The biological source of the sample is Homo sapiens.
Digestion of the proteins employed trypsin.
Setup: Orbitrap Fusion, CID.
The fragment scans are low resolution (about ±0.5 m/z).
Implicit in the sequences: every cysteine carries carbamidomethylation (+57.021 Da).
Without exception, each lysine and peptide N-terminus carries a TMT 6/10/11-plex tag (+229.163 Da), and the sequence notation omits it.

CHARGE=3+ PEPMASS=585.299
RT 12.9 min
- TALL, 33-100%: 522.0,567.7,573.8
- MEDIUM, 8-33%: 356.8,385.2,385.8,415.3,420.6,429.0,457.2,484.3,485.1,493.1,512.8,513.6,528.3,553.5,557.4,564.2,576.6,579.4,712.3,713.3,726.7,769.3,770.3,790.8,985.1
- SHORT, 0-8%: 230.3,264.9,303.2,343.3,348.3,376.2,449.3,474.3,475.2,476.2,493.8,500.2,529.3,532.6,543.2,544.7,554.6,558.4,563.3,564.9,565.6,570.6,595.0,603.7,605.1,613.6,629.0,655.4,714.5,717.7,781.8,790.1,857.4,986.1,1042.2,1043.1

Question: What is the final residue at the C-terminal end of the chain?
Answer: R = arginine.

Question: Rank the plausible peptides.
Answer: GPGGSQGSQGPSPQGAR
Posterior probability: 99%

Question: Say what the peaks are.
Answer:
y3: 303.2
y7^2: 356.8
y8^2: 385.2
b8-18^2 or b8-17^2: 420.6
b8^2: 429.0
y9^2: 449.3
b9-18^2 or y10-17^2: 484.3
b9^2 or y10^2: 493.1
b10-18^2 or y11-17^2: 512.8
b10^2: 522.0
y5: 528.3
y5+i: 529.3
parent-18^3: 579.4
y13^2: 629.0
y7: 712.3
b14^2: 726.7
y8: 769.3
b16^2: 790.8
b8: 857.4

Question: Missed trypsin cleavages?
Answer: None present.

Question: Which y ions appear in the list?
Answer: y3, y5, y7, y8, y9 and y13.

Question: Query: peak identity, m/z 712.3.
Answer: The ion observed at m/z 712.3 is y7. It represents the last 7 residues (PSPQGAR), charge 1+.

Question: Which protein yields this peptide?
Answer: Non-structural maintenance of chromosomes element 3 homolog (NSMCE3, Q96MG7), residues 53 to 69.